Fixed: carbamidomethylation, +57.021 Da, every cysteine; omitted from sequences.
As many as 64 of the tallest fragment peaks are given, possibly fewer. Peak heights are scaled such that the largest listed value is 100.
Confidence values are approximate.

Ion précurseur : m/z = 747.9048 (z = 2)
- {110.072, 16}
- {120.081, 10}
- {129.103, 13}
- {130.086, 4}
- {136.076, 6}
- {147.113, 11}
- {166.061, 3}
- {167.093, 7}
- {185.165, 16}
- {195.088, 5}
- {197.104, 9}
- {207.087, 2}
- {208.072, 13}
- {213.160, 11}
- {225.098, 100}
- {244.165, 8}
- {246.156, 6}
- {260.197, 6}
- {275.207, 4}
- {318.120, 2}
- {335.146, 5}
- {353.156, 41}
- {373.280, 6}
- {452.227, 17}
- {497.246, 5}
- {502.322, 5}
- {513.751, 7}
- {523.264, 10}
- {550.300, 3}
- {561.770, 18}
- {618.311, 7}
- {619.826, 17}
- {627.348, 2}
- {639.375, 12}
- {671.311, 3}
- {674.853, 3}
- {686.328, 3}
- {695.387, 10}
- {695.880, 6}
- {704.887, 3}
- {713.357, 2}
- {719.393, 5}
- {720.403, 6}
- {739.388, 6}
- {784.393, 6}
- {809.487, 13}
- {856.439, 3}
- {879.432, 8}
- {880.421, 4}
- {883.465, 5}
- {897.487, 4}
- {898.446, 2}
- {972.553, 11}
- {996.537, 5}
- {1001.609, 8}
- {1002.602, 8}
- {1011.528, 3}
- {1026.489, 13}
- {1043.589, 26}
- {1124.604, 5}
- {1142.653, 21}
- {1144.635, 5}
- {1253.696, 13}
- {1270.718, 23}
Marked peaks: 147.113 -> y_1 | 260.197 -> y_2 | 373.280 -> y_3 | 502.322 -> y_4 | 639.375 -> y_5 | 809.487 -> y_7 | 972.553 -> y_8 | 1043.589 -> y_9 | 1142.653 -> y_10 | 1270.718 -> y_11 | 225.098 -> b_2 | 353.156 -> b_3 | 452.227 -> b_4 | 523.264 -> b_5 | 686.328 -> b_6 | 856.439 -> b_8 | 497.246 -> b_9 2+ | 561.770 -> b_10 2+ | 618.311 -> b_11 2+ | 674.853 -> b_12 2+ | 129.103 -> y_1-H2O | 130.086 -> y_1-NH3 | 1253.696 -> y_11-NH3 | 627.348 -> y_11-NH3 2+ | 695.387 -> y_12-H2O 2+ | 695.880 -> y_12-NH3 2+ | 207.087 -> b_2-H2O | 335.146 -> b_3-H2O | 197.104 -> a_2 | 739.388 -> parent-NH3 2+ | 110.072 -> Imm-H | 136.076 -> Imm-Y
Best candidate: SHQVAYGLHELLK
Assignment confidence: 0.99
Also possible: none close
Chemical formula: C68H107N19O19
Bond coverage: 10 of 12
Protein match: Golgi-specific brefeldin A-resistance guanine nucleotide exchange factor 1 (GBF1, Q92538)
Position in protein: 1240-1252
Taxon: Homo sapiens
Residues the ladder does not order: S1-H2, G7-L8

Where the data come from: Source organism: Homo sapiens. Recorded for this sample: run type: fraction series; strain: Hep3B; material: cells; health: hepatocellular carcinoma; method: Q Exactive, data-dependent LC-MS/MS; fraction: fraction 12. Method used for fragmentation: HCD.